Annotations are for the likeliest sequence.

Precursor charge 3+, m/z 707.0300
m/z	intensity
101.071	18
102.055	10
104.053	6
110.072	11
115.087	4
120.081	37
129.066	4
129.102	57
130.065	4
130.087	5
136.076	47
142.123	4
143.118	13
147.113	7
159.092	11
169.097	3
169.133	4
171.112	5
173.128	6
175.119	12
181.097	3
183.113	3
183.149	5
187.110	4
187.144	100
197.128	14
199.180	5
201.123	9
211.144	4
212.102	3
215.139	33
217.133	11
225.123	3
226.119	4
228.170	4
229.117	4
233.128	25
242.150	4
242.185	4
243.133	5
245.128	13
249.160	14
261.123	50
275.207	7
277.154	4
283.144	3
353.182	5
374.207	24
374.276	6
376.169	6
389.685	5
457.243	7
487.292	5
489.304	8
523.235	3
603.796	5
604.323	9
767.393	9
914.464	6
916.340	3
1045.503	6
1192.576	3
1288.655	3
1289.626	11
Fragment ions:
147.113,y1 +K
275.207,y2 +K
374.276,y3 +V
489.304,y4 +D
604.323,y5 +N(+0.98)
767.393,y6 +Y
914.464,y7 +F
1045.503,y8 +M
1192.576,y9 +F
1289.626,y10 +P
215.139,b2 +TL
129.102,y1-H2O
130.087,y1-NH3
197.128,b2-H2O
187.144,a2
183.149,int LP-CO
211.144,int LP
217.133,int PF-CO
225.123,int LE-H2O
228.170,int VK
233.128,int PY-CO
243.133,int LE
245.128,int PF
249.160,int YI-CO
261.123,int PY
277.154,int YI
374.207,int PYI
376.169,int PFM
487.292,int PYIL
523.235,int PFMF
102.055,E immonium
104.053,M immonium
120.081,F immonium
136.076,Y immonium
Possible sequences:
1. TLEPYILPFMFYN(+0.98)DVKK (prob. 99%)
PTMs: deamidation on N13; From protein: Structural maintenance of chromosomes flexible hinge domain-containing protein 1 (SMCHD1, A6NHR9); Position in protein: 1603-1619; Organism: Homo sapiens; Precursor neutral mass: 2118.068 Da

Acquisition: Species: Homo sapiens. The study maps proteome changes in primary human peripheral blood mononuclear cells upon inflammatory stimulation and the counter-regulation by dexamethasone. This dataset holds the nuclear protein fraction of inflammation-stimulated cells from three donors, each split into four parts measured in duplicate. Experimental condition: material: peripheral blood mononuclear cells; treatment: inflammatory stimulation; extract: nuclear proteins; method: Q Exactive LC-MS/MS. The digest was prepared with trypsin. The fragmentation method was HCD.